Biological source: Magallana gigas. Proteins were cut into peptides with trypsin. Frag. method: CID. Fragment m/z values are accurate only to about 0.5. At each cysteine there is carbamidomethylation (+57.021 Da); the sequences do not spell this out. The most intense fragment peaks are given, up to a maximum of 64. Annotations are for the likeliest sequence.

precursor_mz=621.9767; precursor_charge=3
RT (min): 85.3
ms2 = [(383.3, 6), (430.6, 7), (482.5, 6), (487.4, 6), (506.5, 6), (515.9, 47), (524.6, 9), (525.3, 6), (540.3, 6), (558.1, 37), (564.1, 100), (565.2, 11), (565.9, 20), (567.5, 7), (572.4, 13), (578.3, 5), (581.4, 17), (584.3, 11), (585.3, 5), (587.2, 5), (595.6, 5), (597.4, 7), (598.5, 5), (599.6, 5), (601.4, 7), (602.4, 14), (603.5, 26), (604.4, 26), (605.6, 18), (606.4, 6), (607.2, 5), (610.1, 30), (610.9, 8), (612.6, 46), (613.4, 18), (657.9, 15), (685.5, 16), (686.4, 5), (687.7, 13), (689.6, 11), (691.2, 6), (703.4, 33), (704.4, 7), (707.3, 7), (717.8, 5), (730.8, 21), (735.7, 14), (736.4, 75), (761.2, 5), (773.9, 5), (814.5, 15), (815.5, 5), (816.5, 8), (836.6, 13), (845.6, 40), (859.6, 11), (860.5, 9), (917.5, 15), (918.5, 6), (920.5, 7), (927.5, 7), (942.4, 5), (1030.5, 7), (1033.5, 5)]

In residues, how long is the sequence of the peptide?
Residue count: 18.

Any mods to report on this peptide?
None.

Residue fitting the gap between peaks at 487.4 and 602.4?
The spacing comes out at 115.0. That corresponds to aspartate (D), residue mass 115.0.

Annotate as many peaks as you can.
- y5, 487.4
- y6 +D, 602.4
- y7 +T, 703.4
- y8 +L, 816.5
- y9++ +F, 482.5
- y16++, 845.6
- y16+++, 564.1
- b10++, 524.6
- b11++ +L, 581.4
- b13++ +TD, 689.6
- b17++, 859.6
- y6-H2O, 584.3
- y16-H2O++, 836.6
- b10-H2O++, 515.9
- b11-H2O++, 572.4
- y7 M+1, 704.4

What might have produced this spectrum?
SSPAKPSMDFLTDGSPVK
Estimated confidence: high, 99%

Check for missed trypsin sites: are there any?
Missed sites: 0.

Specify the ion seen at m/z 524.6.
m/z 524.6 is assigned as b10++, that is, the first 10 residues (SSPAKPSMDF), charge 2+.

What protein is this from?
inositol-polyphosphate 5-phosphatase (CGI_10028824, K1RGE0), residues 428 to 445; number of other genes with the same peptide: 1.

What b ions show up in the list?
b10, b11, b13 and b17.